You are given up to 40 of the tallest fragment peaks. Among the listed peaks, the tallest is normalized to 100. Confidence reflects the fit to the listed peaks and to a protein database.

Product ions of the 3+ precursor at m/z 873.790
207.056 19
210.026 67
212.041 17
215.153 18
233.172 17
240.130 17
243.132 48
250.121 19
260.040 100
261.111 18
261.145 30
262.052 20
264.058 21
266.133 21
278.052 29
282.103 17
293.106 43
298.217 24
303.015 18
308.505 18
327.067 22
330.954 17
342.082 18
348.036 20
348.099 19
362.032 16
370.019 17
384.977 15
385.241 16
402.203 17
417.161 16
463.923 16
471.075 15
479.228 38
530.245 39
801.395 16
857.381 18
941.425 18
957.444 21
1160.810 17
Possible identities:
1. ITDAELENAIIVSKPALGSC(cam)LYEL | tentative, 60%
Neutral mass: 2618.348 Da
Fragment annotation: 243.132 -> y2-H2O, 261.145 -> y2, 530.245 -> b5, 957.444 -> b9

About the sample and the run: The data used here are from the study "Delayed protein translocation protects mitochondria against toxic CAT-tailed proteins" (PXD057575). Sample from Saccharomyces cerevisiae. Experimental condition: material: cells; treatment: GFP-Trap pull-down of NS-mtGFP; medium: SLac-Ura with 0.5% galactose; time: 20 h growth; extract: on-bead tryptic digest. Proteins were proteolysed with trypsin. Measured on impact II. The peak lists were processed by MaxQuant, which moves fragments of known charge to their 1+ m/z.